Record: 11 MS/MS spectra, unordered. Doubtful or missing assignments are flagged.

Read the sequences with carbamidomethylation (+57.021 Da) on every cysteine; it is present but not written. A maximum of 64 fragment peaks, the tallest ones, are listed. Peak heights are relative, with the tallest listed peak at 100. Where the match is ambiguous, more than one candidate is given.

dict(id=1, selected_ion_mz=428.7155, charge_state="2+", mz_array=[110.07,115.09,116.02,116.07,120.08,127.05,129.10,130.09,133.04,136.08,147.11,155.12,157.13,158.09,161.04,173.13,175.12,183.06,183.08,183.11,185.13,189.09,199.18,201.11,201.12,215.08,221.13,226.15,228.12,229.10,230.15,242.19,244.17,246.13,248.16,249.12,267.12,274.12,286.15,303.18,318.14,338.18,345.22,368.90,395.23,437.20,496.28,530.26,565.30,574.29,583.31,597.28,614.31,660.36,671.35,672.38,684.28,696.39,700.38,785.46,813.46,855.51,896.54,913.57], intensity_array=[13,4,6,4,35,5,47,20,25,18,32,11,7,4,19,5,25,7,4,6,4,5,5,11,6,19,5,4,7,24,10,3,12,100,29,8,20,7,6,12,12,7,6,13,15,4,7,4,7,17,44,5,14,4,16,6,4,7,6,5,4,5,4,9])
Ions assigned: 147.11 is y1 +K | 248.16 is y2 +T | 395.23 is y3 +F | 496.28 is y4 +T | 583.31 is y5 +S | 696.39 is y6 +I | 274.12 is b2 +CI | 129.10 is y1-H2O | 130.09 is y1-NH3 | 230.15 is y2-H2O | 565.30 is y5-H2O | 133.04 is a1 | 246.13 is a2 | 173.13 is IS-CO internal | 183.11 is IS-H2O internal | 189.09 is ST internal | 201.12 is IS internal | 221.13 is TF-CO internal | 249.12 is TF internal | 437.20 is STFT internal | 120.08 is F immonium
Possible peptides:
1. CISTFTK: 98%
Share of listed intensity explained: 52%

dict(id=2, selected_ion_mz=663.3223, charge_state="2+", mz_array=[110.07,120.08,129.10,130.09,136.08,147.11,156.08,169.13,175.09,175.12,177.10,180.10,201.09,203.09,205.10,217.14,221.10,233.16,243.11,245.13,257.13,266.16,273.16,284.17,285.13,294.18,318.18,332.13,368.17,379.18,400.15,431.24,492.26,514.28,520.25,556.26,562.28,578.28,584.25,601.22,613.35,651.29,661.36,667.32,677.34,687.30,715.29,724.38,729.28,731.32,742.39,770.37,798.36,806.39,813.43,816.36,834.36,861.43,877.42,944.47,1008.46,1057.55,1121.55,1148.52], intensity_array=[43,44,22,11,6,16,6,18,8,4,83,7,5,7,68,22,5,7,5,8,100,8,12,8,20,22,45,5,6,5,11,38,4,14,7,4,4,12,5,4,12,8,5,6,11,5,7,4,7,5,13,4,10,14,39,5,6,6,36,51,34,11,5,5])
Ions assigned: 147.11 is y1 +K | 294.18 is y2 +F | 431.24 is y3 +H | 578.28 is y4 +M[Oxidation] | 677.34 is y5 +V | 806.39 is y6 +E | 877.42 is y7 +A | 1008.46 is y8 +M | 1121.55 is y9 +I | 205.10 is b2 +GF | 318.18 is b3 +I | 129.10 is y1-H2O | 130.09 is y1-NH3 | 613.35 is y5-CH4SO | 742.39 is y6-CH4SO | 813.43 is y7-CH4SO | 944.47 is y8-CH4SO | 1057.55 is y9-CH4SO | 177.10 is a2 | 175.09 is MA-CO internal | 201.09 is AE internal | 203.09 is MA internal | 217.14 is IM-CO internal | 245.13 is IM internal | 285.13 is HF internal | 332.13 is MAE internal | 110.07 is H immonium | 120.08 is F immonium
Possible peptides:
1. GFIMAEVM[Oxidation]HFK: 99%
Share of listed intensity explained: 68%

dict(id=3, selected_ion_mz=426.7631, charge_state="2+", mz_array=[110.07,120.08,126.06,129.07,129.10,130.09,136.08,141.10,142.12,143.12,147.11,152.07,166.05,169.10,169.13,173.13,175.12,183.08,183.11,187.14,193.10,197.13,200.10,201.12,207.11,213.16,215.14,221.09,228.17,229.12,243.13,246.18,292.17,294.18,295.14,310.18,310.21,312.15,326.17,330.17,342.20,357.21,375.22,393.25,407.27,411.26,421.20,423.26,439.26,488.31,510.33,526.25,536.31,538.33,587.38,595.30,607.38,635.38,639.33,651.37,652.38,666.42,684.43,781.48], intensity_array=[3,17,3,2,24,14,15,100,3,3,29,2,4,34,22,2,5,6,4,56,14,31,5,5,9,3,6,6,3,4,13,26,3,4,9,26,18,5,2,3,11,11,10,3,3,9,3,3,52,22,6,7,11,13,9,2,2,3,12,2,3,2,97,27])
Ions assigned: 147.11 is y1 +K | 246.18 is y2 +V | 375.22 is y3 +E | 488.31 is y4 +L | 587.38 is y5 +V | 684.43 is y6 +P | 781.48 is y7 +P | 169.10 is b2 +AP | 129.10 is y1-H2O | 130.09 is y1-NH3 | 228.17 is y2-H2O | 357.21 is y3-H2O | 666.42 is y6-H2O | 141.10 is a2 | 169.13 is PV-CO internal | 197.13 is PV internal | 201.12 is EV-CO internal | 213.16 is VL internal | 215.14 is LE-CO internal | 229.12 is EV internal | 243.13 is LE internal | 294.18 is PPV internal | 310.21 is PVL internal | 342.20 is VLE internal | 439.26 is PVLE internal | 536.31 is PPVLE internal | 538.33 is PVLEV internal | 635.38 is PPVLEV internal
Possible peptides:
1. APPVLEVK: 99%
Share of listed intensity explained: 70%

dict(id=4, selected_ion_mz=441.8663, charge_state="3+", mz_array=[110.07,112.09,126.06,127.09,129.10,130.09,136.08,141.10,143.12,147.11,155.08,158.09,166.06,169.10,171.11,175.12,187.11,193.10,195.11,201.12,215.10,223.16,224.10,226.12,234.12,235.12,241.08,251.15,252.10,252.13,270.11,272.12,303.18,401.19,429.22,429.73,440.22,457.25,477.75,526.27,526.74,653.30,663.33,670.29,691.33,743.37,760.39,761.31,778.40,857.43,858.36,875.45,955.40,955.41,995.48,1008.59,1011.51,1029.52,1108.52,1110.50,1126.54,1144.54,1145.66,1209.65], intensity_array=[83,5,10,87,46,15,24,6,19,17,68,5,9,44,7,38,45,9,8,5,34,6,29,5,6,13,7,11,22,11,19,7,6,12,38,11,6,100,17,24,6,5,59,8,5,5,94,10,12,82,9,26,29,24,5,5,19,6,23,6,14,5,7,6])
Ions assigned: no ion series assigned
Possible peptides: unassigned

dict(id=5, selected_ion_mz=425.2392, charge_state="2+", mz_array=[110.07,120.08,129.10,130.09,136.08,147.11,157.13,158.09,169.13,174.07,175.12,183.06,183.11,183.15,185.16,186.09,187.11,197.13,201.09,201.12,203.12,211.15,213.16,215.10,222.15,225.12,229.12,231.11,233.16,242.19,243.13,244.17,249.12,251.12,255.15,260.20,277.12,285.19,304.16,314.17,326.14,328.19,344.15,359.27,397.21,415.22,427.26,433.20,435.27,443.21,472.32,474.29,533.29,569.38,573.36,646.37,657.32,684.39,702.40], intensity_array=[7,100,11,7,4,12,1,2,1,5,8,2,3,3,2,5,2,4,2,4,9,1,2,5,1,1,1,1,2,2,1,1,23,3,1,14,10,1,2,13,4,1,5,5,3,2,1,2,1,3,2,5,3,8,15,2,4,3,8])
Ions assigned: 147.11 is y1 +K | 260.20 is y2 +L | 474.29 is y4 +DV | 573.36 is y5 +V | 702.40 is y6 +E | 277.12 is b2 +FE | 129.10 is y1-H2O | 130.09 is y1-NH3 | 242.19 is y2-H2O | 684.39 is y6-H2O | 249.12 is a2 | 185.16 is VL-CO internal | 187.11 is VD-CO internal | 201.12 is EV-CO internal | 213.16 is VL internal | 215.10 is VD internal | 229.12 is EV internal | 314.17 is VDV internal | 326.14 is EVD-H2O internal | 328.19 is DVL internal | 344.15 is EVD internal | 427.26 is VDVL internal | 443.21 is EVDV internal | 120.08 is F immonium
Possible peptides:
1. FEVDVLK: 95%
Share of listed intensity explained: 71%

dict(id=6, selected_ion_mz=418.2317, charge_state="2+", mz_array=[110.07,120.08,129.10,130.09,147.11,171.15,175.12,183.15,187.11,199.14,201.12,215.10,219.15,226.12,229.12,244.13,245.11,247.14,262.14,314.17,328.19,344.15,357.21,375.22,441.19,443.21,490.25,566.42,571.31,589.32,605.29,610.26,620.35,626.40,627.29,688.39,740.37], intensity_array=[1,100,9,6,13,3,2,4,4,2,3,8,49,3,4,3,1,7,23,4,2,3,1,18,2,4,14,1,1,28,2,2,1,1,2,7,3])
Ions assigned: 147.11 is y1 +K | 262.14 is y2 +D | 375.22 is y3 +L | 490.25 is y4 +D | 589.32 is y5 +V | 688.39 is y6 +V | 247.14 is b2 +FV | 129.10 is y1-H2O | 130.09 is y1-NH3 | 244.13 is y2-H2O | 245.11 is y2-NH3 | 357.21 is y3-H2O | 571.31 is y5-H2O | 219.15 is a2 | 171.15 is VV-CO internal | 187.11 is VD-CO internal | 199.14 is VV internal | 201.12 is DL-CO internal | 215.10 is VD internal | 229.12 is DL internal | 314.17 is VVD internal | 328.19 is VDL internal | 344.15 is DLD internal | 443.21 is VDLD internal | 120.08 is F immonium
Possible peptides:
1. FVVDLDK: 90%
2. FVVDIDK: 5%
The sequence fits with Ile and with Leu.
Share of listed intensity explained: 93%

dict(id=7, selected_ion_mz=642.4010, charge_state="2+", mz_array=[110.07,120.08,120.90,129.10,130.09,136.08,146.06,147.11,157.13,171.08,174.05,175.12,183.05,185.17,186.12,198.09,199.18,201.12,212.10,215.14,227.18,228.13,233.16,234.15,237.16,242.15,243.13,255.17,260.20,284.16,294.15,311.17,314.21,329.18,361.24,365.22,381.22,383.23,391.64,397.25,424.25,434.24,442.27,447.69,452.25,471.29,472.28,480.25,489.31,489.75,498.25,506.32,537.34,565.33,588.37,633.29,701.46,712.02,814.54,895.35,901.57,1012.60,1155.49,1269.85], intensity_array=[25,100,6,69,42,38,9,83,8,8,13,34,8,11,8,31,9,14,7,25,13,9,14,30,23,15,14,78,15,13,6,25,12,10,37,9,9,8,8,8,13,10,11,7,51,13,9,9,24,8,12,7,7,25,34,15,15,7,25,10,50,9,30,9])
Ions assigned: no ion series assigned
Possible peptides: unknown

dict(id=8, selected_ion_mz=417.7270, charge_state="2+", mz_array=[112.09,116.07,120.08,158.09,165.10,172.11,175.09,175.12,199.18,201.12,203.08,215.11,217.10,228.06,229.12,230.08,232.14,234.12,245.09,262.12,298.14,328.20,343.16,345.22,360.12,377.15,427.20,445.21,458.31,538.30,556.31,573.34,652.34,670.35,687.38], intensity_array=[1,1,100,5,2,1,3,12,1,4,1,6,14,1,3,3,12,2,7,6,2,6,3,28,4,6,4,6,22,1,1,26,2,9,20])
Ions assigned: 175.12 is y1 +R | 232.14 is y2 +G | 345.22 is y3 +L | 458.31 is y4 +I | 573.34 is y5 +D | 687.38 is y6 +N | 262.12 is b2 +FN | 377.15 is b3 +D | 158.09 is y1-NH3 | 215.11 is y2-NH3 | 328.20 is y3-NH3 | 556.31 is y5-NH3 | 670.35 is y6-NH3 | 245.09 is b2-NH3 | 360.12 is b3-NH3 | 234.12 is a2 | 201.12 is DI-CO internal | 229.12 is DI internal | 230.08 is ND internal | 343.16 is NDI internal | 112.09 is R-NH3 immonium | 120.08 is F immonium
Possible peptides:
1. FNDILGR: 45%
2. FNDLLGR: 45%
The sequence fits with Ile and with Leu.

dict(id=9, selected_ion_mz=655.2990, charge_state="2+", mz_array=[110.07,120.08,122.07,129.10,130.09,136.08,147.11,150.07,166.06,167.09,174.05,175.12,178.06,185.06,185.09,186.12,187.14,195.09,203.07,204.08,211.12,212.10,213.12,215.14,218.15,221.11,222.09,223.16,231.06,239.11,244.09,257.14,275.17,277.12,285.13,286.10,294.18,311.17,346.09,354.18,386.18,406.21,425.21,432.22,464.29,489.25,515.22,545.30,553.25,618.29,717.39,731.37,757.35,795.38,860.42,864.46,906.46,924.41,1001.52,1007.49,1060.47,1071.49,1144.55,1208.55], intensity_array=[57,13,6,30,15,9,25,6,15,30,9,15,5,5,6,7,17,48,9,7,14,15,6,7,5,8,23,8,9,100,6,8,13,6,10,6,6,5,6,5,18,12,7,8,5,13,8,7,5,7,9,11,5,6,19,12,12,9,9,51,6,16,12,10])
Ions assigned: 147.11 is y1 +K | 406.21 is y3 +CV | 553.25 is y4 +M[Oxidation] | 757.35 is b7 | 129.10 is y1-H2O | 130.09 is y1-NH3 | 489.25 is y4-CH4SO | 618.29 is y5-CH4SO
Possible peptides:
1. DAALAWEM[Oxidation]CVK: 40%
2. another sequence or form: 60%

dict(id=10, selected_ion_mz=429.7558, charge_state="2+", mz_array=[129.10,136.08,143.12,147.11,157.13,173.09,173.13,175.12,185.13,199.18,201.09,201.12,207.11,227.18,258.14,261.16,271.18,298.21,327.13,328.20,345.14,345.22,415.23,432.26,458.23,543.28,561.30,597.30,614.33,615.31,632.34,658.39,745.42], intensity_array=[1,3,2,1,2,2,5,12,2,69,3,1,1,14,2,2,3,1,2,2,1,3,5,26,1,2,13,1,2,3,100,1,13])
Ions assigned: 175.12 is y1 +R | 345.22 is y3 +GL | 432.26 is y4 +S | 561.30 is y5 +E | 632.34 is y6 +A | 745.42 is y7 +I | 227.18 is b2 +LI | 298.21 is b3 +A | 271.18 is y2-NH3 | 328.20 is y3-NH3 | 415.23 is y4-NH3 | 543.28 is y5-H2O | 614.33 is y6-H2O | 615.31 is y6-NH3 | 199.18 is a2 | 157.13 is IA-CO internal | 173.09 is AE-CO internal | 185.13 is IA internal | 201.09 is AE internal | 258.14 is SGL internal | 345.14 is AESG internal
Possible peptides:
1. LIAESGLR: 95%
Share of listed intensity explained: 93%

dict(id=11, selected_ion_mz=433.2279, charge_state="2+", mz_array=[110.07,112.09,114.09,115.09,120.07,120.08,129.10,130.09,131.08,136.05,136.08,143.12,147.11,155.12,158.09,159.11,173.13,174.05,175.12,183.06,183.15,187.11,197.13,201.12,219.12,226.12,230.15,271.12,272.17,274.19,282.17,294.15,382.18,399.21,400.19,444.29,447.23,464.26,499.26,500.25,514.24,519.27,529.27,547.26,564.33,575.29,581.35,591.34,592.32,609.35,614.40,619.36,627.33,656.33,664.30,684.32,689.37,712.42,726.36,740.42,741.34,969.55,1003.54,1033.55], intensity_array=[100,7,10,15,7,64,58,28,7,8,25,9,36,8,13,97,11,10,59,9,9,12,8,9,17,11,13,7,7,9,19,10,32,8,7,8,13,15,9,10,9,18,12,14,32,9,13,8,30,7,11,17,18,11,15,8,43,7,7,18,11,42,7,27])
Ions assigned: no ion series assigned
Possible peptides: unassigned

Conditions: Species listed for the study: Spodoptera frugiperda and Trichoplusia ni. Protease: trypsin. The peak lists were processed by MaxQuant, which moves fragments of known charge to their 1+ m/z.